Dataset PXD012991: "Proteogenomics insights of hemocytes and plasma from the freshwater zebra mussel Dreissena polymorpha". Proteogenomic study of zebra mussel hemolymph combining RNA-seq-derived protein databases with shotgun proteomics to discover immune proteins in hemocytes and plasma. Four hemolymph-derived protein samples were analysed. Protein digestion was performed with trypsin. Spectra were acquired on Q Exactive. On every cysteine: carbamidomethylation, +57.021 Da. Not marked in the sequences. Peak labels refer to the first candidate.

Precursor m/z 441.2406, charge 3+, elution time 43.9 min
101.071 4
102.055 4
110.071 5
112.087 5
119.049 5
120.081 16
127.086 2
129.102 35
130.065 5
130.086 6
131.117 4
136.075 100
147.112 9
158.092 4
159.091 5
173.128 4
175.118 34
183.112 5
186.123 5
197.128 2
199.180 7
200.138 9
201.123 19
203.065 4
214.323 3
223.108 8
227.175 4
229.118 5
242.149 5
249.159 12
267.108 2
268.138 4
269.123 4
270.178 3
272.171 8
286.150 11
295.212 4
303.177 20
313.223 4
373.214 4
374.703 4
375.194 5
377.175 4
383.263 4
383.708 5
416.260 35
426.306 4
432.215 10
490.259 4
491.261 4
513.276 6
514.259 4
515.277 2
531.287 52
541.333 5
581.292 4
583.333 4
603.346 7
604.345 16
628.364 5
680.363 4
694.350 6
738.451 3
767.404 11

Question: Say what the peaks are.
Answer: y1 +R (175.118) | y2 +Q (303.177) | y3 +L (416.260) | y4 +D (531.287) | y5 +Y (694.350) | b2 +AK (200.138) | b3 +L (313.223) | b4 +L (426.306) | b5 +D (541.333) | b6 +S (628.364) | y1-17 (158.092) | y2-17 (286.150) | y4-18 (513.276) | y4-17 (514.259) | b2-17 (183.112) | b3-18 (295.212) | internal LL-28 (199.180) | internal LD-28 (201.123) | internal DS (203.065) | internal LL (227.175) | internal LD (229.118) | internal LQ (242.149) | imm. Q (101.071) | imm. R-17 (112.087) | imm. Y (136.075)

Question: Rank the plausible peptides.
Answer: AKLLDSYDLQR (0.99)

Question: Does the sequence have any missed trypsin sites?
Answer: Yes: after K2 (1 in all).

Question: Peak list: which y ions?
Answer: y1, y2, y3, y4 and y5.

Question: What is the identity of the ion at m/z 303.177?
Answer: Peak m/z 303.177 -> y2: the last 2 residues (QR), charge 1+.